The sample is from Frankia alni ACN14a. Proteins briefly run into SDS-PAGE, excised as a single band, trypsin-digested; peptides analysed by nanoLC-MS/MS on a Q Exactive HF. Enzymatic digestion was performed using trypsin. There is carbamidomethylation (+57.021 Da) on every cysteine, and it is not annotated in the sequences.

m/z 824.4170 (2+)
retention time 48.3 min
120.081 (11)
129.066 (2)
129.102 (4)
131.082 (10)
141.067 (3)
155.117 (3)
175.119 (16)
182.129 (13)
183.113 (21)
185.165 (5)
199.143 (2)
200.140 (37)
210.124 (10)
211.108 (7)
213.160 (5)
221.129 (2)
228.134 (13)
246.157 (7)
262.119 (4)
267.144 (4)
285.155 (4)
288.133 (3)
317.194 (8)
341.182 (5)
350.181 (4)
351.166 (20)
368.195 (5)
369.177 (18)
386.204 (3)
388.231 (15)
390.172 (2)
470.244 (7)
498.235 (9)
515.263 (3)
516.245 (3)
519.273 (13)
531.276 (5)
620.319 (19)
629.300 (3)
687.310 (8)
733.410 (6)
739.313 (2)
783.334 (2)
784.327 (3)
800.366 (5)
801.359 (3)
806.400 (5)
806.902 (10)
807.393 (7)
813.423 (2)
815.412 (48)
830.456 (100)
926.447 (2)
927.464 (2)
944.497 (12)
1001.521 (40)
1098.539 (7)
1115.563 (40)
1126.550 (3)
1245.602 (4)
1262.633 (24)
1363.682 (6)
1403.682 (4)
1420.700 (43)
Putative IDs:
- QVGTFNGNPLTMAAAR: high, 99%
Monoisotopic mass: 1646.8199 Da
Mass error: -0.3 ppm
Order taken from the database: Q1-V2
Fragment assignments: {"imm(F)": 120.081, "y1+": 175.119, "a2+": 200.140, "b2-H2O+": 210.124, "b2-NH3+": 211.108, "b2+": 228.134, "y2+": 246.157, "internal FN": 262.119, "b3-H2O+": 267.144, "b3+": 285.155, "y3+": 317.194, "b4-H2O+": 368.195, "b4-NH3+": 369.177, "b4+": 386.204, "y4+": 388.231, "b5-H2O+": 515.263, "b5-NH3+": 516.245, "y5+": 519.273, "y6+": 620.319, "b6-H2O+": 629.300, "b7-NH3+": 687.310, "y7+": 733.410, "b8-H2O+": 800.366, "b8-NH3+": 801.359, "y8-NH3+": 813.423, "precursor-H2O++": 815.412, "y8+": 830.456, "y9-NH3+": 927.464, "y9+": 944.497, "y10+": 1001.521, "y11-NH3+": 1098.539, "y11+": 1115.563, "y12-NH3+": 1245.602, "y12+": 1262.633, "y13+": 1363.682, "y14-NH3+": 1403.682, "y14+": 1420.700}